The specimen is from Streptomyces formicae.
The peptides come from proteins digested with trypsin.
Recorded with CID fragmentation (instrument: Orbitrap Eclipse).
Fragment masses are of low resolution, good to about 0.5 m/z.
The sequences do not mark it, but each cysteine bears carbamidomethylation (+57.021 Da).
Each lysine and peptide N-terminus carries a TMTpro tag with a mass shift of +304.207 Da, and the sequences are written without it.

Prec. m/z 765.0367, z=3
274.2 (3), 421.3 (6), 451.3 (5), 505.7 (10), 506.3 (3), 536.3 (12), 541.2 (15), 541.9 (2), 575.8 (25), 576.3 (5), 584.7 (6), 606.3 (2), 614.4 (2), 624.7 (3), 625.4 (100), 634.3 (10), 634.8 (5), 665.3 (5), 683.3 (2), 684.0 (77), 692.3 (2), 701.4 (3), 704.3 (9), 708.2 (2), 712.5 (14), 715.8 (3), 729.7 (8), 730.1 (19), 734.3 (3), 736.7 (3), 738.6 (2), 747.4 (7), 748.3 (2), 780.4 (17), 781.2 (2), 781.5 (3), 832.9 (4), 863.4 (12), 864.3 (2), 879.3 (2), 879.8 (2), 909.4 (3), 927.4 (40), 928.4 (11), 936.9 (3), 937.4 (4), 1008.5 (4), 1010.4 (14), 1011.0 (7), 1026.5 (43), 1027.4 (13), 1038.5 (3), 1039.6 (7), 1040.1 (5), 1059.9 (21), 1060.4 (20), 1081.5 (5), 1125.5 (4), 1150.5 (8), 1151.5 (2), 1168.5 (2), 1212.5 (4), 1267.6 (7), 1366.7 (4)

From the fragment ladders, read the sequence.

Precursor m/z 765.0367, charge 3+, neutral mass 2292.088 Da.

y series read C-terminus first; origin at water plus a proton (19.018):
y2 274.2: +255.2 = a gap that fits R + V (order open)
y3 421.3: +147.1 = F
y4 536.3: +115.0 = D
y5 665.3: +129.0 = E
y6 780.4: +115.1 = D
y7 927.4: +147.0 = F
y8 1026.5: +99.1 = V
y9 1125.5: +99.0 = V
y10 1212.5: +87.0 = S
Going from the last y ion to the whole peptide (MH+): 1080.6 = an unresolved gap

b ladder, read from the N-terminal end, beginning with a proton (1.007):
b? 734.3: +733.3 = an unresolved gap
b? 863.4: +129.1 = E
b? 1010.4: +147.0 = F
b? 1081.5: +71.1 = A
b? 1168.5: +87.0 = S
b? 1267.6: +99.1 = V
b? 1366.7: +99.1 = V

Result: {733.3}EFASVVFDEDF{255.2}, incomplete where a mass is shown.

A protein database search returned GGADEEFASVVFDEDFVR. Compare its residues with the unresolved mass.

(tmtpro)-GGADE accounts for the 733.3 gap (calc. 733.357).
VR accounts for the 255.2 gap (calc. 255.170).
Calculated mass 2292.087 Da; observed 2292.088 Da.

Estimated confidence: secure, 99%
Annotation:
m/z 625.4: b10-H2O++
m/z 684.0: b11++
m/z 1026.5: y8
m/z 927.4: y7
m/z 575.8: b9-H2O++
m/z 1059.9: b17++
m/z 780.4: y6
m/z 541.2: b8++
m/z 1010.4: b7
m/z 1027.4: y8 13C
m/z 863.4: b6
m/z 536.3: y4
m/z 928.4: y7 13C
m/z 634.3: b10++
m/z 505.7: b7++
m/z 1150.5: b9-H2O
m/z 1267.6: b10
m/z 421.3: y3
m/z 1081.5: b8
m/z 665.3: y5
m/z 1125.5: y9
m/z 1212.5: y10
m/z 1366.7: b11
m/z 1008.5: y8-H2O
m/z 909.4: y7-H2O
m/z 274.2: y2
m/z 715.8: y12++
m/z 734.3: b5
m/z 864.3: b6 13C
m/z 781.2: y6 13C
m/z 1151.5: b9-H2O 13C
m/z 1168.5: b9